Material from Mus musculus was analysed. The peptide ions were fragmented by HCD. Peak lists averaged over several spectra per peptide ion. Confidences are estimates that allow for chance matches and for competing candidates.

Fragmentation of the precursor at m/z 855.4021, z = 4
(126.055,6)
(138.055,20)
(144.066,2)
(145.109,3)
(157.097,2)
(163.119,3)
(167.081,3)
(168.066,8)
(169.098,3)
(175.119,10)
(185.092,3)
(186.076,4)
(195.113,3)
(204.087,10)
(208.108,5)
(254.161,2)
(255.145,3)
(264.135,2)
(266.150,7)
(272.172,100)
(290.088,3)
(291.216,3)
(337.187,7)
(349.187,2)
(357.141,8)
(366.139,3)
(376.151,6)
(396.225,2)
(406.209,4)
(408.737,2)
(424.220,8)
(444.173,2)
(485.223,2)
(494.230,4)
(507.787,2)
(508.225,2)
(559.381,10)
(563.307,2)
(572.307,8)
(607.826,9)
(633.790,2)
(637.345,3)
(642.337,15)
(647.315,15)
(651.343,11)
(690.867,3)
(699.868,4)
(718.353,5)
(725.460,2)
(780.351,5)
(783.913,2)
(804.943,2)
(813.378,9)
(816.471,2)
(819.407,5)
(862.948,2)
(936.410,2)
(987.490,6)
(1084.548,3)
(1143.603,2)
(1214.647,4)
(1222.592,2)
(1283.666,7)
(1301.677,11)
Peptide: (itraq4)-AAK(itraq4)PC(cam)PTEASPPAASPSGDSS(ph)PPATAPYDPR [0.55]; (itraq4)-AAK(itraq4)PC(cam)PTEASPPAASPSGDS(ph)SPPATAPYDPR [0.15]; (itraq4)-AAK(itraq4)PC(cam)PTEASPPAAS(ph)PSGDSSPPATAPYDPR [0.15]; (itraq4)-AAK(itraq4)PC(cam)PTEASPPAASPS(ph)GDSSPPATAPYDPR [0.15]
The doubt is over which residue is modified.
Organism: Mus musculus
Labelled peaks for the leading candidate: y1 at 175.119 | y2 at 272.172 | y5 at 647.315 | y6 at 718.353 | y7 at 819.407 | y9 at 987.490 | y10 at 1084.548 | b3 at 559.381 | b5 at 816.471 | b5++ at 408.737 | b7++ at 507.787 | b8 at 1143.603 | b8++ at 572.307 | b9 at 1214.647 | b9++ at 607.826 | b10 at 1301.677 | b10++ at 651.343 | b11++ at 699.868 | b13++ at 783.913 | b15++ at 862.948 | y2-H2O at 254.161 | y2-NH3 at 255.145 | b8-H2O++ at 563.307 | b10-H2O at 1283.666 | b10-H2O++ at 642.337 | b11-H2O++ at 690.867 | internal SP-CO at 157.097 | internal SP-H2O at 167.081 | internal PA at 169.098 | internal SP at 185.092 | internal PP at 195.113 | internal PPA at 266.150 | internal PPAA at 337.187 | internal PSGD at 357.141 | internal PYD at 376.151 | internal PPAAS at 424.220 | internal PSGDS at 444.173 | tag ion at 145.109